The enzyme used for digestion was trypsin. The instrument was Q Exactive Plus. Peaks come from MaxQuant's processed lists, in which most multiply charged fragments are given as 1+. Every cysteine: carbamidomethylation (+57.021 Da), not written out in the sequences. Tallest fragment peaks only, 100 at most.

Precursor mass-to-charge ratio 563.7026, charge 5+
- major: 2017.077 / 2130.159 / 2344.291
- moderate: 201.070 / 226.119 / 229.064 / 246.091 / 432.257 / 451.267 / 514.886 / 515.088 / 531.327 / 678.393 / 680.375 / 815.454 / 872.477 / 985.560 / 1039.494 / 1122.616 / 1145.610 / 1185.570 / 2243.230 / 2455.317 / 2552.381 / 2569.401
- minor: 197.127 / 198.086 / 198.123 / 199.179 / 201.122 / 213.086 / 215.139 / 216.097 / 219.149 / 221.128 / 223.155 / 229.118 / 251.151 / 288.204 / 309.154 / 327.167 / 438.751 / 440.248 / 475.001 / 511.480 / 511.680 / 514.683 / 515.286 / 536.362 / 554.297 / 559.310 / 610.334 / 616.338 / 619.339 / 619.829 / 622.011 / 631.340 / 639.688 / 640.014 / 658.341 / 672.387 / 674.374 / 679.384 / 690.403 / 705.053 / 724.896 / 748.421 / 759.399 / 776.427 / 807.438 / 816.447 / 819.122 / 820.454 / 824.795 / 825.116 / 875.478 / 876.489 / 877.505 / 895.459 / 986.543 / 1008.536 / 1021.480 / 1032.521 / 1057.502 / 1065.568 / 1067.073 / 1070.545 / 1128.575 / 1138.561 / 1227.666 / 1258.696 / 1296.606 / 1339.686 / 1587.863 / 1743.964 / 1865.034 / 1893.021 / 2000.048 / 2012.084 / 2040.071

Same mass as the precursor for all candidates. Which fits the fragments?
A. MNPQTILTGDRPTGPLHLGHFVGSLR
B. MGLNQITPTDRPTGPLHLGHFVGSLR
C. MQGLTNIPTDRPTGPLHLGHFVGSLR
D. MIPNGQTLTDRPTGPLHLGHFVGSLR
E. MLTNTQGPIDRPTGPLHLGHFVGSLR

The answer is A, MNPQTILTGDRPTGPLHLGHFVGSLR. Matches (b and y ions) = 19 for A, 11 for B, 11 for C, 12 for D and 12 for E.

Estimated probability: 0.99
Fragment matches:
internal-TI-H2O: 197.127
internal-PQ-CO: 198.123
internal-SL: 201.122
internal-TI: 215.139
internal-LH-CO: 223.155
internal-PQ: 226.119
b2-NH3: 229.064
b2: 246.091
internal-LH: 251.151
y2: 288.204
internal-PQT-H2O: 309.154
internal-PQT: 327.167
y4: 432.257
internal-PQTI: 440.248
y24^5: 514.683
y24^5 13C: 514.886
y24^5 13C2: 515.088
y24^5 13C3: 515.286
y5: 531.327
y6: 678.393
y21+++: 748.421
y7: 815.454
y23+++: 824.795
y8: 872.477
y9: 985.560
y10: 1122.616
y23-H2O++: 1227.666
y15: 1587.863
y16: 1743.964
b19: 2000.048
y19: 2017.077
y20: 2130.159
y21: 2243.230
y22: 2344.291
y23-NH3: 2455.317
y24-NH3: 2552.381
y24: 2569.401